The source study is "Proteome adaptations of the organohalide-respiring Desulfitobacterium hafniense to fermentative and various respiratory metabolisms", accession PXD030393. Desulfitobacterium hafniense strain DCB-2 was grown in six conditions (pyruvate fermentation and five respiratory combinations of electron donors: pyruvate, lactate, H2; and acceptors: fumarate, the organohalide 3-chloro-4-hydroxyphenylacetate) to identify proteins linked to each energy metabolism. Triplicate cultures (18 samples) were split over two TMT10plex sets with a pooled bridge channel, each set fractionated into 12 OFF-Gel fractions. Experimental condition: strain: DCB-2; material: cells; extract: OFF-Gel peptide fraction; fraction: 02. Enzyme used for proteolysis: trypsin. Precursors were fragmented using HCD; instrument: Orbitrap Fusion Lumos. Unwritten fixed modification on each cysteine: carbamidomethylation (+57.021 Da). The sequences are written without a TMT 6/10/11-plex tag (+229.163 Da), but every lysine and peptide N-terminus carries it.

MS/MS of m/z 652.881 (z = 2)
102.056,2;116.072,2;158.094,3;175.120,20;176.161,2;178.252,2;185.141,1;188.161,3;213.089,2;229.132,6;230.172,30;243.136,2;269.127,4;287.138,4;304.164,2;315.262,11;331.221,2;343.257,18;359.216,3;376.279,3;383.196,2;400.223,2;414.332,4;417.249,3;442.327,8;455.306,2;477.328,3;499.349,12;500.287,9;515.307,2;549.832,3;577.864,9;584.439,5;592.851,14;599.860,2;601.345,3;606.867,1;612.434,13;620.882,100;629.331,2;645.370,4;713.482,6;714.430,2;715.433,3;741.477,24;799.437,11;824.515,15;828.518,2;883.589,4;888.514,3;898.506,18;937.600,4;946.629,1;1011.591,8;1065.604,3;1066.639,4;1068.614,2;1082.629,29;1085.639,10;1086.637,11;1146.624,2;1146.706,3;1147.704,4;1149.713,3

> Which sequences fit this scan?
- LVGLEM(ox)IER (confidence 0.99)

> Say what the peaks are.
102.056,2 [immonium E];116.072,2 [?];158.094,3 [y1-NH3];175.120,20 [y1];176.161,2 [?];178.252,2 [?];185.141,1 [?];188.161,3 [?];213.089,2 [?];229.132,6 [?];230.172,30 [intact tag];243.136,2 [?];269.127,4 [?];287.138,4 [y2-NH3];304.164,2 [y2];315.262,11 [a1];331.221,2 [?];343.257,18 [b1];359.216,3 [?];376.279,3 [?];383.196,2 [?];400.223,2 [y3-NH3];414.332,4 [a2];417.249,3 [y3];442.327,8 [b2];455.306,2 [?];477.328,3 [?];499.349,12 [b3];500.287,9 [y4-CH4SO];515.307,2 [?];549.832,3 [?];577.864,9 [?];584.439,5 [a4];592.851,14 [?];599.860,2 [?];601.345,3 [?];606.867,1 [?];612.434,13 [b4];620.882,100 [p-CH4SO 2+];629.331,2 [y5-CH4SO];645.370,4 [?];713.482,6 [a5];714.430,2 [?];715.433,3 [?];741.477,24 [b5];799.437,11 [y7-CH4SO];824.515,15 [b6-CH4SO];828.518,2 [?];883.589,4 [?];888.514,3 [b6];898.506,18 [y8-CH4SO];937.600,4 [b7-CH4SO];946.629,1 [?];1011.591,8 [?];1065.604,3 [?];1066.639,4 [b8-CH4SO];1068.614,2 [?];1082.629,29 [?];1085.639,10 [?];1086.637,11 [?];1146.624,2 [?];1146.706,3 [?];1147.704,4 [?];1149.713,3 [?]

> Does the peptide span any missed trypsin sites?
None.

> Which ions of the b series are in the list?
b1, b2, b3, b4, b5 and b6.

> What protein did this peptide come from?
Aminomethyltransferase (gcvT, B8FT33), residues 286 to 294.

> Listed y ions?
y1, y2 and y3.